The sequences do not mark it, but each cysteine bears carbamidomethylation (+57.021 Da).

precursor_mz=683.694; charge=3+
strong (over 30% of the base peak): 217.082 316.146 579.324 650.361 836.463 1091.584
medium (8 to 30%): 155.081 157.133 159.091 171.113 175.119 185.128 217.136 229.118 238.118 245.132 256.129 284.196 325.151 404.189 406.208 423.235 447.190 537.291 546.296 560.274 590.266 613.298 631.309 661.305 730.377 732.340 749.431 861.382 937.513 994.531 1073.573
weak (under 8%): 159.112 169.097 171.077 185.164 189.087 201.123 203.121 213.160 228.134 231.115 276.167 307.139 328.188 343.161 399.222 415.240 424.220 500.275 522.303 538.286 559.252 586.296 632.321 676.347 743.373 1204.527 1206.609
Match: TDVMLAVLDPGTSVAGVFTR 99%
PTMs: none; Chemical formula: C90H149N23O29S; Calculated mass: 2048.0612 Da; Organism: Ruegeria pomeroyi; Observed mass: 2048.060 Da
Matched peaks: 155.081 PG internal | 171.113 AV internal | 175.119 y1 | 185.164 VL-CO internal | 189.087 a2 | 201.123 LD-CO internal | 203.121 VM-CO internal | 213.160 VL internal | 217.082 b2 | 217.136 ML-CO internal | 228.134 VAG internal | 229.118 LD internal | 231.115 VM internal | 238.118 PGT-H2O internal | 245.132 ML internal | 256.129 PGT internal | 276.167 y2 | 284.196 LAV internal | 316.146 b3 | 328.188 VLD internal | 343.161 PGTS internal | 399.222 AVLD internal | 406.208 y3-NH3 | 415.240 VMLA internal | 423.235 y3 | 447.190 b4 | 522.303 y4 | 537.291 y11-H2O(2+) | 546.296 y11(2+) | 560.274 b5 | 579.324 y5 | 613.298 b6-H2O | 631.309 b6 | 650.361 y6 | 730.377 b7 | 749.431 y7 | 836.463 y8 | 937.513 y9 | 994.531 y10 | 1073.573 y11-H2O | 1091.584 y11 | 1206.609 y12
Likely co-fragmented peptide: ALMAGDLAVDDLEAAWNDR, charge 3, m/z 682.66; its peaks: 185.128 b2 | 404.189 y3 | 559.252 b6 | 590.266 y4 | 661.305 y5 | 732.340 y6 | 743.373 b8 | 861.382 y7 | 1204.527 y10

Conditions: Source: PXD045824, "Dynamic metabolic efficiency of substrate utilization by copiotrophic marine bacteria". The study's record names Alteromonas macleodii and Ruegeria pomeroyi DSS-3. Recorded for this sample: strain: DSS-3; material: cells; medium: acetate. The proteins had been digested by trypsin. Recorded on Orbitrap Fusion.